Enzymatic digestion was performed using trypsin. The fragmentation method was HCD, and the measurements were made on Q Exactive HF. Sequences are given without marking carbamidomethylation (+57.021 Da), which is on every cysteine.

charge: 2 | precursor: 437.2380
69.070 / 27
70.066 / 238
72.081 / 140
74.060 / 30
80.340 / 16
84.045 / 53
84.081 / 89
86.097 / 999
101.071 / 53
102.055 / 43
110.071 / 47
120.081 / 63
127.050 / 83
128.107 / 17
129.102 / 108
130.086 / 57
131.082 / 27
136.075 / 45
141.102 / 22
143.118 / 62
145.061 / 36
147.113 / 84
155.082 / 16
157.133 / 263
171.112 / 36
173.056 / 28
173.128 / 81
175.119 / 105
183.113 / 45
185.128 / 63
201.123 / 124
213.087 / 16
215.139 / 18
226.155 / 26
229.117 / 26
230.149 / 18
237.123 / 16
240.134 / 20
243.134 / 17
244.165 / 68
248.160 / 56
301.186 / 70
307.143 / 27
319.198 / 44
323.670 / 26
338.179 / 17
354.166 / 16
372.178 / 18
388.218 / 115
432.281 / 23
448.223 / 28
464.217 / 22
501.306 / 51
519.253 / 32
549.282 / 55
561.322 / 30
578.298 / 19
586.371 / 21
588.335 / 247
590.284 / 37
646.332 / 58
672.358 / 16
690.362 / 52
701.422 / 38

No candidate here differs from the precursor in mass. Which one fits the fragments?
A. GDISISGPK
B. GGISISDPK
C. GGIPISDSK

A, sequence GDISISGPK. Matched ions (b and y): 8 for A, 4 for B and 4 for C.

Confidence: firm
Annotated peaks:
  70.066 P immonium
  84.081 K-NH3 immonium
  86.097 L/I immonium
  129.102 y1-H2O+
  130.086 y1-NH3+
  145.061 a2+
  147.113 y1+
  155.082 GP internal
  173.056 b2+
  173.128 IS-CO internal
  183.113 IS-H2O internal
  201.123 IS internal
  226.155 y2-H2O+
  229.117 DI internal
  244.165 y2+
  301.186 y3+
  388.218 y4+
  501.306 y5+
  588.335 y6+
  701.422 y7+